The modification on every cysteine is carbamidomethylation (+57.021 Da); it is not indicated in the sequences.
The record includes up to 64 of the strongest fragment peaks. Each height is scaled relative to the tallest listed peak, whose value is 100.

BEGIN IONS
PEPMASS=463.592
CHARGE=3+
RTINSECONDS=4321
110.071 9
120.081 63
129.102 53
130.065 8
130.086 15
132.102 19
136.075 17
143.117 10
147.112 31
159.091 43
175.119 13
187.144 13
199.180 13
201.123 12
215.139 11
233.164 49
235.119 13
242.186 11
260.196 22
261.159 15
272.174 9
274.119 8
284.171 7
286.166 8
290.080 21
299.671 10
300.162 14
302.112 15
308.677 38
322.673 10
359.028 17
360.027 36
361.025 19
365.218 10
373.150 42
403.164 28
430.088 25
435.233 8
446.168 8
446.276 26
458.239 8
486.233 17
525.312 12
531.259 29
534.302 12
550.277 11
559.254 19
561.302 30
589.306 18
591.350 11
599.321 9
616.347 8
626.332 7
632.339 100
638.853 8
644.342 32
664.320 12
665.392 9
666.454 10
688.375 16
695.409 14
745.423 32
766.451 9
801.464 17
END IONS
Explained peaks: y1 (147.112), y2 (260.196), y3 (446.276), y4 (561.302), y5 (632.339), y6 (745.423), b2 (242.186), b4 (531.259), b5 (644.342), b5++ (322.673), y1-H2O (129.102), y1-NH3 (130.086), b5-H2O (626.332), a5 (616.347), int ADW (373.150), int CEL (403.164), int LADW (486.233), immonium W (159.091)
First choice: LKCELLADWIK (secure)
Modifications: only the fixed ones
Calculated monoisotopic mass: 1387.7534 Da
Explained intensity: 43%
Cleavages seen: 8 of 10
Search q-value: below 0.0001
Order taken from the database: L1-K2, C3-E4

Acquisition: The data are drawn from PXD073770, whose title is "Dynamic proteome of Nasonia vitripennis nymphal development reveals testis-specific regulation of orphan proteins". The sample is from Nasonia vitripennis. Digest: trypsin. The instrument was Q Exactive HF.